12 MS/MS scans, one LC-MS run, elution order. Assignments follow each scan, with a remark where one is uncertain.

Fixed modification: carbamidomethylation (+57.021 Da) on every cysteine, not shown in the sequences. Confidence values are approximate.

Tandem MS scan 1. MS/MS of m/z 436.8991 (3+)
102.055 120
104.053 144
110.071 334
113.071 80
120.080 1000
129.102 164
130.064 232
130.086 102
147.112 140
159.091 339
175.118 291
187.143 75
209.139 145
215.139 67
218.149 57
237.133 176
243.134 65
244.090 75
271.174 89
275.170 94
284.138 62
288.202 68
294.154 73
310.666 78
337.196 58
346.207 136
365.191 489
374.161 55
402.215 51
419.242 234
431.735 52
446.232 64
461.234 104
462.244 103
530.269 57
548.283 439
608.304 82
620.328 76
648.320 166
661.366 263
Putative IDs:
* HVGAPWLEMIR: 99%
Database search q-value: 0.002
Taxon: Nitrospira moscoviensis
Peptide ends: one end was not made by the enzyme
Fragment assignments: y1+ 175.118; y2+ 288.202; y3+ 419.242; y4+ 548.283; y5+ 661.366; b2+ 237.133; b3+ 294.154; b4+ 365.191; b5+ 462.244; b6+ 648.320; y2-NH3+ 271.174; y3-NH3+ 402.215; y4-H2O+ 530.269; a2+ 209.139; a4+ 337.196; a6+ 620.328; internal LE-CO 215.139; internal LE 243.134; internal PW 284.138; Imm-E 102.055; Imm-M 104.053; Imm-H 110.071; Imm-W 159.091

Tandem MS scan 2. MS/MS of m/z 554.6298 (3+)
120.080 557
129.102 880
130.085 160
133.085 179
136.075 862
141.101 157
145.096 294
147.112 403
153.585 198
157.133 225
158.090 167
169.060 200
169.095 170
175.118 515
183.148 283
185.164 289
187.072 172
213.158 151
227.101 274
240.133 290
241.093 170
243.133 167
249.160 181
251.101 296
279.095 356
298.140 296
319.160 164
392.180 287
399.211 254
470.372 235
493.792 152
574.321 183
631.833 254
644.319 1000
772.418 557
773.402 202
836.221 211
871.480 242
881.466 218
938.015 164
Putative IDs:
* EGVLDYLVKPVEGDK via the M+1 peak: 99%
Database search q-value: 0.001
Taxon: Nitrospira moscoviensis
Fragment assignments: y1+ 147.112; y3+ 319.160; y6+ 644.319; y7+ 772.418; y8+ 871.480; y10++ 574.321; y11++ 631.833; b2+ 187.072; y1-H2O+ 129.102; y1-NH3+ 130.085; b2-H2O+ 169.060; internal LDY 392.180; Imm-Y 136.075

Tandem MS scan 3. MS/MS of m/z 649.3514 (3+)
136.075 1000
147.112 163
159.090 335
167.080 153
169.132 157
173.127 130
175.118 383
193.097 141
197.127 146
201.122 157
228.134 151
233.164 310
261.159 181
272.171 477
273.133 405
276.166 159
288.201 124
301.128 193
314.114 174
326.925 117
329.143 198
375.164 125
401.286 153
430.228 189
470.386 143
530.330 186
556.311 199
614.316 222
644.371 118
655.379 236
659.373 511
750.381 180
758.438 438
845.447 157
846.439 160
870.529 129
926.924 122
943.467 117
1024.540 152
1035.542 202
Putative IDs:
* KVVNDVPSANYVEELLR via the M+1 peak: 99%
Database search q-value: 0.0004
Taxon: Nitrospira moscoviensis
Fragment assignments: y1+ 175.118; y2+ 288.201; y3+ 401.286; y4+ 530.330; y5+ 659.373; y6+ 758.438; y8+ 1035.542; b5+ 556.311; b6+ 655.379; b10+ 1024.540; internal VND 329.143; Imm-Y 136.075

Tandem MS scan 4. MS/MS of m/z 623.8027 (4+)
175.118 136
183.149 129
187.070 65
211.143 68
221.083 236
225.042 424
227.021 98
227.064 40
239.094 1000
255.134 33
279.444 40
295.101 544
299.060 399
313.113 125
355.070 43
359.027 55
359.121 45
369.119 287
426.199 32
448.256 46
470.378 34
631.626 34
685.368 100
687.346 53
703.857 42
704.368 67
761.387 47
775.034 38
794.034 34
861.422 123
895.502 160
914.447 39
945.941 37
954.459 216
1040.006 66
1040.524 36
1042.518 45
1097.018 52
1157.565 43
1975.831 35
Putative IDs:
* IGEDGLWAEDRW(diox)HPLYYAIR: 40%
Fragment assignments: y1+ 175.118; y5+ 685.368; y7+ 895.502; y7++ 448.256; y10++ 703.857; y11++ 761.387; y13++ 861.422; y14++ 954.459; y17++ 1097.018; y14-NH3++ 945.941

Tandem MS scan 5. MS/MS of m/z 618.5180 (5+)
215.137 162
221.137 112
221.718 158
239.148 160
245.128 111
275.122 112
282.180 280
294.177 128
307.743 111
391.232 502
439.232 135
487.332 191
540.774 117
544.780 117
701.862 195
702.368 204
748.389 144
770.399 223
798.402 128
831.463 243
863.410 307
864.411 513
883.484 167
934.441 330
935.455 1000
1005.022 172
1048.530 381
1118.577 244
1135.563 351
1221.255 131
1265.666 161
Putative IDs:
* AQESGFSIGTTGSVLIHHFGMVTQDAIKR via the M+1 peak: 90%
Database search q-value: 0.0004
Taxon: Nitrospira moscoviensis
Fragment assignments: y4+ 487.332; y7+ 831.463; y10+ 1118.577; y11+ 1265.666; y12++ 701.862; y13++ 770.399; y15++ 883.484; y18++ 1005.022; y12++ 13C 702.368

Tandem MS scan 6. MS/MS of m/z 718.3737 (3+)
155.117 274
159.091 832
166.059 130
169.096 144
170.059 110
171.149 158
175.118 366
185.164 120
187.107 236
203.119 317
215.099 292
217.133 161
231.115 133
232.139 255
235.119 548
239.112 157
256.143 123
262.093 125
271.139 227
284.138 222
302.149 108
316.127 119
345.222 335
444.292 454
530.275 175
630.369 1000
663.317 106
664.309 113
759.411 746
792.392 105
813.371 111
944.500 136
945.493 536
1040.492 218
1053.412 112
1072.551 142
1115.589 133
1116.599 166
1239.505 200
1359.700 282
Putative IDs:
* VDNPHTKPFGLWEWVIGR via the M+2 peak: 99%
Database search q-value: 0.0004
Taxon: Nitrospira moscoviensis
Fragment assignments: y1+ 175.118; y2+ 232.139; y3+ 345.222; y4+ 444.292; y5+ 630.369; y6+ 759.411; y7+ 945.493; y9+ 1115.589; y11+ 1359.700; b2+ 215.099; b6+ 664.309; b7+ 792.392; a2+ 187.107; internal PH 235.119; internal HT 239.112; internal PFG 302.149; internal WE 316.127; Imm-W 159.091; y9+ 13C 1116.599

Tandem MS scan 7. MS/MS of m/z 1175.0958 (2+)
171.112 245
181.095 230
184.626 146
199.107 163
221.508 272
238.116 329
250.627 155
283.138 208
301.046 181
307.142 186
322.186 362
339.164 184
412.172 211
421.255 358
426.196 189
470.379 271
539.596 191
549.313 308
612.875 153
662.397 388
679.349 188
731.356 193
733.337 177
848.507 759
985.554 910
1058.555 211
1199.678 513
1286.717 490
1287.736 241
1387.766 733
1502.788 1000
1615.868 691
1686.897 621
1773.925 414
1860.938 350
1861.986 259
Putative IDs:
* MTGPTSSALDTSTLHSVLQVFR via the M+1 peak: 99%
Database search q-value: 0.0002
Taxon: Nitrospira moscoviensis
Fragment assignments: y2+ 322.186; y3+ 421.255; y4+ 549.313; y5+ 662.397; y7+ 848.507; y8+ 985.554; y10+ 1199.678; y11+ 1286.717; y12+ 1387.766; y13+ 1502.788; y14+ 1615.868; y15+ 1686.897; y16+ 1773.925; y20++ 1058.555; internal PT-CO 171.112; internal PT-H2O 181.095; internal PT 199.107

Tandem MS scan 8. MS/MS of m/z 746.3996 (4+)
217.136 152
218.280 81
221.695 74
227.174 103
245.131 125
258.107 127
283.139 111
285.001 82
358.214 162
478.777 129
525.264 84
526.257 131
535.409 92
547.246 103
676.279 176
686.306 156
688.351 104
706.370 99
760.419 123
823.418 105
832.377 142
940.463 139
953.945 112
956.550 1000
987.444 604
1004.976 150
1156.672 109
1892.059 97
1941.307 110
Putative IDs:
* QEITAIAENVAQTIGSGAATVPVGPTTTKR via the M+1 peak: 55%
Fragment assignments: y7+ 760.419; y9+ 956.550; y9++ 478.777; y11+ 1156.672; b2+ 258.107; b5-H2O+ 525.264; b5-NH3+ 526.257

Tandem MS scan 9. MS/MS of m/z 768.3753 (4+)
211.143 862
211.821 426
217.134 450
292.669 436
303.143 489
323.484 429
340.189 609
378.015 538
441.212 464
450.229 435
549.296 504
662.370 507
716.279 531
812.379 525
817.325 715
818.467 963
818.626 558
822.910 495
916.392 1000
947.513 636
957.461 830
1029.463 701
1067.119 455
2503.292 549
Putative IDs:
* KPDPIEYNPAIPIETFDVIVTDECHR via the M+2 peak: 50%
* KPDPIEYN(deam)PAIPIETFDVIVTDECHR via the M+1 peak: 10%
Fragment assignments (best match): y5+ 716.279; y6+ 817.325; y7+ 916.392; y8+ 1029.463; b8+ 957.461

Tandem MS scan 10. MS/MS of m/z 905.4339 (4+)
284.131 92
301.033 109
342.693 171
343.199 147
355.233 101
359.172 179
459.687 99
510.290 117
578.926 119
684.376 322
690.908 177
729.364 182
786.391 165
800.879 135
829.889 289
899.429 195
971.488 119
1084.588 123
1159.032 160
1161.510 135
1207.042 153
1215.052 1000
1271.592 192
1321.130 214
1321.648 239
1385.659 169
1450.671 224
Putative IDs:
* LAEGLAYMQVIPHTDRLDYVCAMANNYAYVR via the M+1 peak: 60%
Fragment assignments: y7+ 899.429; y20++ 1215.052; y21++ 1271.592; y22++ 1321.130; y24++ 1450.671; internal MQV 359.172

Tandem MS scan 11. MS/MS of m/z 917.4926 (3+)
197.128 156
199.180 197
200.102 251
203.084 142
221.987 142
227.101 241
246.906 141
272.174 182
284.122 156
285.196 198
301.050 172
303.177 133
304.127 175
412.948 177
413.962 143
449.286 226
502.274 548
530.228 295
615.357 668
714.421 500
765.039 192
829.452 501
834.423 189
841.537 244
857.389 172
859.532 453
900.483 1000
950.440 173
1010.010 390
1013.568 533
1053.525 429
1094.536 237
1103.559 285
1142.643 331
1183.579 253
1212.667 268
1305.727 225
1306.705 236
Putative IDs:
* VVLHPVTIPEGYTMAQIADVLAQQR via the M+1 peak: 99%
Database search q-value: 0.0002
Taxon: Nitrospira moscoviensis
Fragment assignments: y2+ 303.177; y4+ 502.274; y5+ 615.357; y6+ 714.421; y7+ 829.452; y8+ 900.483; y9+ 1013.568; y11+ 1212.667; b4+ 449.286; b8+ 859.532; b11+ 1142.643; b12+ 1305.727; b8-H2O+ 841.537; b19-NH3++ 1010.010; internal PV 197.128; internal AQ 200.102; internal MA 203.084; internal PE 227.101; internal PEG 284.122

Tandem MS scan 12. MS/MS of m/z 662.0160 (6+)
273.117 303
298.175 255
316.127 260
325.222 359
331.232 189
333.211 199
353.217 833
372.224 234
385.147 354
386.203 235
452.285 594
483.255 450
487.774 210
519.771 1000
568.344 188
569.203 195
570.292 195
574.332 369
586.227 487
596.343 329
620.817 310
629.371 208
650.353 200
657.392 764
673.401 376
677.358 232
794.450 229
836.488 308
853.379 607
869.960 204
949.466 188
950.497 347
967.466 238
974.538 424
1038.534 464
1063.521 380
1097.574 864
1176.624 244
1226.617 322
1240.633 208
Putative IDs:
* GPIPMDGANPIWESVPGVVVPLSGQLITTPM(ox)HPNISVK via the M+3 peak: 90%
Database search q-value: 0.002
Taxon: Nitrospira moscoviensis
Fragment assignments: y3+ 333.211; y6+ 657.392; y7+ 794.450; y9+ 1038.534; y9++ 519.771; y10++ 570.292; y11+ 1240.633; y11++ 620.817; y12++ 677.358; y16++ 869.960; y18+++ 650.353; b9+ 853.379; b11+ 1063.521; y9-CH4SO+ 974.538; y9-CH4SO++ 487.774; y11-CH4SO+ 1176.624; internal SGQ 273.117; internal PLS 298.175; internal VPGV 353.217; internal LSGQ 386.203; internal PGVVV 452.285; internal PLSGQ 483.255; internal PMDGAN 586.227

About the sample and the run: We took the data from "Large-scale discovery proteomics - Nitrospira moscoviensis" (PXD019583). Species of origin: Nitrospira moscoviensis. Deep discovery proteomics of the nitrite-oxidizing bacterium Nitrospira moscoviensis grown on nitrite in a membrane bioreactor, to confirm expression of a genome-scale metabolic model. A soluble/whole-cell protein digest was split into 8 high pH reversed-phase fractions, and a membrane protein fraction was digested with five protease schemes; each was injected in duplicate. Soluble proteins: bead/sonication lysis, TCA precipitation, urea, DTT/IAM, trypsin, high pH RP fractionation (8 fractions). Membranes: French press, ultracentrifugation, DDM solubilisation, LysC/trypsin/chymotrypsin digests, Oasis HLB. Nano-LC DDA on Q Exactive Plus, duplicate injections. Experimental condition: run type: fraction series; strain: M-1; genome: NZ_CP011801.1; material: cells; medium: NOB mineral salts medium with nitrite; setting: membrane bioreactor, steady state; extract: soluble protein fraction, high pH reversed-phase fractionated; fraction: high pH fraction 8. Digestion was done with trypsin.